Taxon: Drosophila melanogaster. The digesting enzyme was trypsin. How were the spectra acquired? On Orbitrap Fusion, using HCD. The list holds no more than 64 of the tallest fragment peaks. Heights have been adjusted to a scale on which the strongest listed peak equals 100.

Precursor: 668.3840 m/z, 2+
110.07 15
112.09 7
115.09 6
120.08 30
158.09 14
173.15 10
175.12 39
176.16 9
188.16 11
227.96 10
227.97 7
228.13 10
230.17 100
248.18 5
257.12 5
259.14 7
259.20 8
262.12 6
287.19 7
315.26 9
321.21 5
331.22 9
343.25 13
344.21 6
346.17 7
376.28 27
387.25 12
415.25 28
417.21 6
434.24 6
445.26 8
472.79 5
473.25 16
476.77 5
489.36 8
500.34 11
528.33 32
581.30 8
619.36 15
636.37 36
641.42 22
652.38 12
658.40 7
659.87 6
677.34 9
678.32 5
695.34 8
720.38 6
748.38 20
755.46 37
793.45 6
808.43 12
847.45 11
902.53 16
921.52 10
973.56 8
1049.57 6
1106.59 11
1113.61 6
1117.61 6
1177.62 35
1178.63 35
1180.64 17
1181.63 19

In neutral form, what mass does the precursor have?
1334.753 Da; that is (m/z − 1.00728) times 2.

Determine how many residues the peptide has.
Peptide length = 10 residues.

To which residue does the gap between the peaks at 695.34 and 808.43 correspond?
Subtraction gives 113.09, which matches the residue mass of leucine or isoleucine (L/I) (113.08).

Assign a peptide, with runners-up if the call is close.
1. (tmt)-GQILNFASTR (99%)

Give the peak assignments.
112.09 imm. R-NH3 | 120.08 imm. F | 158.09 y1-NH3 | 175.12 y1 | 230.17 tag ion | 259.14 y2-NH3 | 259.20 a1 | 287.19 b1 | 346.17 y3-NH3 | 387.25 a2 | 415.25 b2 | 417.21 y4-NH3 | 434.24 y4 | 500.34 a3 | 528.33 b3 | 581.30 y5 | 641.42 b4 | 659.87 p-NH3²⁺ | 678.32 y6-NH3 | 695.34 y6 | 755.46 b5 | 808.43 y7 | 902.53 b6 | 921.52 y8 | 973.56 b7 | 1049.57 y9

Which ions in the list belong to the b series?
b1, b2, b3, b4, b5, b6 and b7.

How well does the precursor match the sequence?
+1.9 ppm, based on a calculated m/z of 668.3827.